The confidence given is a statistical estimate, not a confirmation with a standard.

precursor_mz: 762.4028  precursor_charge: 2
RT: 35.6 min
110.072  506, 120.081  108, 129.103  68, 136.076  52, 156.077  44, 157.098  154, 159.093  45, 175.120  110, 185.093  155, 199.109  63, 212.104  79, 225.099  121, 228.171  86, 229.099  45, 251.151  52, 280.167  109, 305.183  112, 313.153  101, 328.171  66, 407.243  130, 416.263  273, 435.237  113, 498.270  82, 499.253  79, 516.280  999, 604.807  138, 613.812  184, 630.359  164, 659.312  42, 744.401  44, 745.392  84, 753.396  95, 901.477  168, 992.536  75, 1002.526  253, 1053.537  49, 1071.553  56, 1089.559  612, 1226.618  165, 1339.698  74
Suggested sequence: SPLHSTGVDVDLQR [very likely]
Modified residues: none; Molecular formula: C64H106N20O23; Cleavages seen: 9 of 13; Protein: Triacylglycerol hydrolase DDHD2 (DDHD2, O94830); Taxon: Homo sapiens; Measured neutral mass: 1522.791 Da; Stretches of unproven order: S1-P2, G7-V8, V10-D11, L12-Q13
Peak annotations: 175.12 -> y(1) | 416.26 -> y(3) | 630.36 -> y(5) | 745.39 -> y(6) | 901.48 -> y(8) | 1002.53 -> y(9) | 1089.56 -> y(10) | 1226.62 -> y(11) | 613.81 -> y(11)(2+) | 1339.70 -> y(12) | 185.09 -> b(2) | 435.24 -> b(4) | 1071.55 -> y(10)-18 | 604.81 -> y(11)-18(2+) | 280.17 -> b(3)-18 | 157.10 -> a(2) | 407.24 -> a(4) | 753.40 -> parent-18(2+) | 225.10 -> int HS | 251.15 -> int LH | 110.07 -> imm. H

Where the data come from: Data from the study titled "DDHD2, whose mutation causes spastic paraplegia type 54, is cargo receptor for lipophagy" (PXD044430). The sample is from Homo sapiens. Conditions of this sample: strain: 293T; material: cell lysate; genotype: FLAG-DDHD2 overexpression; treatment: oleic acid; extract: anti-FLAG immunoprecipitation. Protease used: trypsin. Instrument: Orbitrap Fusion Lumos; fragmentation: HCD.